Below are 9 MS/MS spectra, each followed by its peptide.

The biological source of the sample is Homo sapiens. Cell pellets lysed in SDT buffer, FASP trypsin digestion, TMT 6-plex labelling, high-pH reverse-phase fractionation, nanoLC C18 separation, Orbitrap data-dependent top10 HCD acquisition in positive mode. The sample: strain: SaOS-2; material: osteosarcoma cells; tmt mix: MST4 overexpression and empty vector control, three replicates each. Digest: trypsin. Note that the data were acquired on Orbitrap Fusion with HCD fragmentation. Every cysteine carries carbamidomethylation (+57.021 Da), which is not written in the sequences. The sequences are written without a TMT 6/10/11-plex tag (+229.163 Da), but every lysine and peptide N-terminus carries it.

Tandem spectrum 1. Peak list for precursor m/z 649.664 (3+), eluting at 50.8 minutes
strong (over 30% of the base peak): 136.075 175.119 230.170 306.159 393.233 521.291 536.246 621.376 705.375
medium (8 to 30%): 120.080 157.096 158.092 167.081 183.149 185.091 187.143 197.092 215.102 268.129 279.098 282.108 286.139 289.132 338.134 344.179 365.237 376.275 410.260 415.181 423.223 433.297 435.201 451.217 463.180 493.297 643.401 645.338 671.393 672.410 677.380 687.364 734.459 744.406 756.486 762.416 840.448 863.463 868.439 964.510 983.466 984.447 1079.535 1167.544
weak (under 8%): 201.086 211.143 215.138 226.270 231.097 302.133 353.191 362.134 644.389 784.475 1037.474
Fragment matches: {"136.075": "immonium Y", "157.096": "int(PS-CO)", "158.092": "y1-NH3", "167.081": "int(PS-H2O)", "175.119": "y1", "185.091": "int(PS)", "187.143": "int(TI-CO)", "215.138": "int(TI)", "230.170": "cleaved tag", "231.097": "int(TE)", "279.098": "int(YD)", "289.132": "y2-NH3", "306.159": "y2", "344.179": "int(LTE)", "362.134": "int(TEM)", "365.237": "a1", "393.233": "b1", "435.201": "y3", "463.180": "int(PSYD)", "493.297": "a2", "521.291": "b2", "536.246": "y4", "677.380": "a4", "687.364": "b4-H2O", "705.375": "b4", "744.406": "y6-H2O", "762.416": "y6", "840.448": "a5", "863.463": "y7", "868.439": "b5", "964.510": "y8", "983.466": "b6", "1079.535": "y9", "1167.544": "b8-H2O"}
Best match: YQPSYDTTILTEMR
Chance of being right: 0.99
Explained intensity: 65%
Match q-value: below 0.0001
Protein: Upstream-binding protein 1 (UBP1, Q9NZI7)

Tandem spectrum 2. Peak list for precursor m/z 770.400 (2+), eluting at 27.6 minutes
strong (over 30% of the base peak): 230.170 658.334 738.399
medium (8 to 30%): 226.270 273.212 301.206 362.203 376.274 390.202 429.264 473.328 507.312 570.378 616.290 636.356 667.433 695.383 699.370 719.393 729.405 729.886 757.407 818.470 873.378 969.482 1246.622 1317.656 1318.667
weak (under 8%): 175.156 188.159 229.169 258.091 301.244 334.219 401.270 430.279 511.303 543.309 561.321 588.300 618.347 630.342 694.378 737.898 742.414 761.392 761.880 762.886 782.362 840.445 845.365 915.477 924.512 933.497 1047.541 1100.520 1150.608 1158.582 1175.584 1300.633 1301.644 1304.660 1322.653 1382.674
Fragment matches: {"230.170": "cleaved tag", "273.212": "a1", "301.206": "b1", "376.274": "y1", "401.270": "a2", "429.264": "b2", "507.312": "y2", "543.309": "b3", "618.347": "y3-H2O", "630.342": "a4", "636.356": "y3", "658.334": "b4", "719.393": "y4-CH4SO", "729.405": "a5", "738.399": "parent-CH4SO++", "757.407": "b5", "761.392": "parent-H2O++", "761.880": "parent-NH3++", "969.482": "b7-CH4SO", "1100.520": "b8-CH4SO", "1175.584": "y8-CH4SO"}
Best match: AQNDVM(ox)EMK
Chance of being right: 0.99
Explained intensity: 55%
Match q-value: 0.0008
Protein: B-cell receptor-associated protein 29 (BCAP29, Q9UHQ4)

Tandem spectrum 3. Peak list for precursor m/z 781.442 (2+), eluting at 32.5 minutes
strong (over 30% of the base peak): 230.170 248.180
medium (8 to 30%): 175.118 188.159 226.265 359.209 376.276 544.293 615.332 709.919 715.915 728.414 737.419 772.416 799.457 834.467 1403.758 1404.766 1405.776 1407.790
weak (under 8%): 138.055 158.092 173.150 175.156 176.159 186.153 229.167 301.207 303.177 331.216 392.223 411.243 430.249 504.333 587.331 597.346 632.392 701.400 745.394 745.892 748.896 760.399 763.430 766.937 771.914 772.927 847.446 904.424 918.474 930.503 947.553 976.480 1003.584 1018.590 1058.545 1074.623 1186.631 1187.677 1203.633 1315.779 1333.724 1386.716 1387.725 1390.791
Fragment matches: {"230.170": "cleaved tag", "331.216": "a1", "359.209": "b1", "376.276": "y1", "430.249": "b2", "504.333": "y2", "544.293": "b3", "587.331": "a4", "615.332": "b4", "632.392": "y3", "728.414": "b5", "763.430": "y4", "772.927": "parent-NH3++", "799.457": "b6", "834.467": "y5", "930.503": "b7", "947.553": "y6", "1018.590": "y7", "1058.545": "b8"}
Best match: EANALAMQQK
Chance of being right: 0.99
Explained intensity: 39%
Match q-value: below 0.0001
Protein: Roquin-2 (RC3H2, Q9HBD1)

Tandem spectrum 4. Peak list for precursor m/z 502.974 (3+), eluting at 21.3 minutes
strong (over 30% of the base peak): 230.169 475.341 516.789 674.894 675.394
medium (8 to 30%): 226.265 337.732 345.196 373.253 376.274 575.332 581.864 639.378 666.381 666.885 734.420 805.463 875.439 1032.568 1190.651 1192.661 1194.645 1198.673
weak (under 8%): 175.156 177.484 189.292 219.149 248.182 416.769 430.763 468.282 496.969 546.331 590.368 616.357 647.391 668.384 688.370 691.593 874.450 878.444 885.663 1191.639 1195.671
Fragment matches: {"230.169": "cleaved tag", "345.196": "b1", "376.274": "y1", "430.763": "b4++", "475.341": "y2", "496.969": "parent-H2O+++", "516.789": "b6++", "581.864": "y7++", "590.368": "y3", "647.391": "y4", "734.420": "y5", "805.463": "y6", "1032.568": "b6"}
Best match: DKASGDVK
Chance of being right: 0.99
Explained intensity: 40%
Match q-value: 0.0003
Protein: Treacle protein (TCOF1, Q13428)

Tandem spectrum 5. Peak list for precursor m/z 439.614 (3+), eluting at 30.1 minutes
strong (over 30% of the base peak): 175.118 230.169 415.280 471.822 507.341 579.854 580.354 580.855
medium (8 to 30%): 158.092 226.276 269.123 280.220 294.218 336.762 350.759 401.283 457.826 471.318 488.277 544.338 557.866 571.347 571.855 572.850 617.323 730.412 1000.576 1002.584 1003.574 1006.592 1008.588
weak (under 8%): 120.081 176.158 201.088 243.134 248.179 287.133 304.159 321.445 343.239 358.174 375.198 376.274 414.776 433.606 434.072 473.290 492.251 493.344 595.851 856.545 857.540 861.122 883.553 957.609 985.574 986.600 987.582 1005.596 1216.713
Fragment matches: {"158.092": "y1-NH3", "175.118": "y1", "230.169": "cleaved tag", "287.133": "y2-NH3", "294.218": "b1++", "304.159": "y2", "350.759": "b2++", "358.174": "y3-NH3", "375.198": "y3", "415.280": "b3++", "433.606": "parent-H2O+++", "471.822": "b4++", "488.277": "y4", "507.341": "b5++", "571.855": "b6++", "617.323": "y5", "730.412": "y6"}
Best match: KLELAER
Chance of being right: 0.99
Explained intensity: 44%
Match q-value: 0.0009
Protein: Threonine aspartase 1 (TASP1, Q9H6P5)

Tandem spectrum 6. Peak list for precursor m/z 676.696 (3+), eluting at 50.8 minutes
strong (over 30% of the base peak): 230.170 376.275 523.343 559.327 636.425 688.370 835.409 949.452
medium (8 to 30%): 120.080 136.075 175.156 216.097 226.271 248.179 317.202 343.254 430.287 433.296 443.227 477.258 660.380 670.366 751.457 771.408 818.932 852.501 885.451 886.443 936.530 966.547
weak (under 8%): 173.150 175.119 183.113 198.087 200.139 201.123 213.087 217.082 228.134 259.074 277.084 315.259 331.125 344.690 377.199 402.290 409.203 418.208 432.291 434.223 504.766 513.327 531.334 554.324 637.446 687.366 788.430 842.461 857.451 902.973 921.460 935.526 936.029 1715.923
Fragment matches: {"120.080": "immonium F", "198.087": "int(NT-H2O)", "200.139": "int(NI-CO)", "216.097": "int(NT)", "217.082": "int(TD)", "228.134": "int(NI)", "230.170": "cleaved tag", "259.074": "int(EM(ox)-H2O)", "277.084": "int(EM(ox))", "317.202": "b1", "331.125": "int(NTD)", "376.275": "y1", "402.290": "a2", "430.287": "b2", "443.227": "int(NINT)", "523.343": "y2", "531.334": "a3", "559.327": "b3", "636.425": "y3", "660.380": "a4", "670.366": "b4-H2O", "688.370": "b4", "751.457": "y4", "771.408": "b5-CH4SO", "835.409": "b5", "852.501": "y5", "885.451": "b6-CH4SO", "921.460": "a6", "949.452": "b6", "966.547": "y6"}
Best match: SLEEM(ox)NINTDIFK
Chance of being right: 0.99
Explained intensity: 74%
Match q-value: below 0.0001
Protein: Isoform 4 of Inhibitor of nuclear factor kappa-B kinase-interacting protein (IKBIP, Q70UQ0-4)

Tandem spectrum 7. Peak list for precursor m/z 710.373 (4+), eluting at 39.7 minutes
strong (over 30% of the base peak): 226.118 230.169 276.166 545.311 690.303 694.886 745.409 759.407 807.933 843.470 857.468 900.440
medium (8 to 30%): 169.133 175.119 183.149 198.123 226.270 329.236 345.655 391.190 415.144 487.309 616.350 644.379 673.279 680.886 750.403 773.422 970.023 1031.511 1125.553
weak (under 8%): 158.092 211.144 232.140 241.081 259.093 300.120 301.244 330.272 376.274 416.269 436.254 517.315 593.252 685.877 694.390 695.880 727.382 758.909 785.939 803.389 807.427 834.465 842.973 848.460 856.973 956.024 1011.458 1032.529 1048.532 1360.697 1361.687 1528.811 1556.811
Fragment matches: {"158.092": "y1-NH3", "175.119": "y1", "183.149": "int(PL-CO)", "198.123": "int(PQ-CO)", "211.144": "int(PL)", "226.118": "int(PQ)", "230.169": "cleaved tag", "241.081": "int(EE-H2O)", "259.093": "int(EE)", "276.166": "y2", "300.120": "int(PSD)", "301.244": "a1", "329.236": "b1", "345.655": "y6++", "391.190": "y3", "415.144": "int(PSDD)", "416.269": "b2", "436.254": "int(PQPL)", "487.309": "int(EK)", "517.315": "a3", "545.311": "b3", "593.252": "y5", "616.350": "int(EEK)", "644.379": "b4", "673.279": "y6-NH3", "685.877": "b8-H2O++", "690.303": "y6", "694.886": "b8++", "750.403": "b9-H2O++", "759.407": "b9++", "773.422": "b5", "803.389": "y7", "807.933": "b10++", "848.460": "b11-H2O++", "857.468": "b11++", "900.440": "y8", "970.023": "b13++", "1031.511": "b7", "1125.553": "y10"}
Best match: VSEVEEEKEPVPQPLPSDDTR
Chance of being right: 0.99
Explained intensity: 81%
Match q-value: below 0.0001
Protein: U4/U6.U5 tri-snRNP-associated protein 1 (SART1, O43290)

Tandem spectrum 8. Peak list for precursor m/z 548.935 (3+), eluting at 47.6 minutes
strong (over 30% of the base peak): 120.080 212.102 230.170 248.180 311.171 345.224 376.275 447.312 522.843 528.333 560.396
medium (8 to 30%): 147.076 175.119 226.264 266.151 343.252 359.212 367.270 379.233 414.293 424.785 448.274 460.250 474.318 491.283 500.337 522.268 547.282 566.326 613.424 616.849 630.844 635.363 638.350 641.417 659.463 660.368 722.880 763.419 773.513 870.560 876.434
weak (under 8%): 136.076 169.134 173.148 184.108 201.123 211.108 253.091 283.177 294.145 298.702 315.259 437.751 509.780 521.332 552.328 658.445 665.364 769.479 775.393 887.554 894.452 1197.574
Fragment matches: {"120.080": "immonium F", "136.076": "immonium Y", "147.076": "y1", "230.170": "cleaved tag", "294.145": "y2", "359.212": "b1", "522.268": "b2", "635.363": "b3", "763.419": "b4", "876.434": "b5-H2O", "894.452": "b5"}
Best match: EYLQMAQNGSFQ
Chance of being right: 0.90
Explained intensity: 19%
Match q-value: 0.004
Protein: Cysteine--tRNA ligase, cytoplasmic (CARS1, P49589)

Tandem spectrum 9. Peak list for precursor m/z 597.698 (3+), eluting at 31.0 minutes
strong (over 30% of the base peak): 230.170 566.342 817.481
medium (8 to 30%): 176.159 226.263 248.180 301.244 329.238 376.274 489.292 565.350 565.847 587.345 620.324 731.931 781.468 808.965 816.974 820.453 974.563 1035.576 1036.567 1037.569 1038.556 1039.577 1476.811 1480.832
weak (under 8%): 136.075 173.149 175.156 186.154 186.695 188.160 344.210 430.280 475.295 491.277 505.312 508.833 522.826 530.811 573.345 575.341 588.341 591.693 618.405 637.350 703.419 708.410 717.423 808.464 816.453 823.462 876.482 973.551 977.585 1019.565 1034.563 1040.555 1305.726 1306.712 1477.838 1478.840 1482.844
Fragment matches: {"230.170": "cleaved tag", "301.244": "a1", "329.238": "b1", "376.274": "y1", "430.280": "b2", "505.312": "y2", "522.826": "b5++", "587.345": "b6++", "591.693": "parent-H2O+++", "618.405": "y3", "708.410": "b8++", "731.931": "y8++", "876.482": "y5"}
Best match: VTQKEELEK
Chance of being right: 0.90
Explained intensity: 27%
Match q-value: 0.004
Protein: Transcription factor MafG (MAFG, O15525)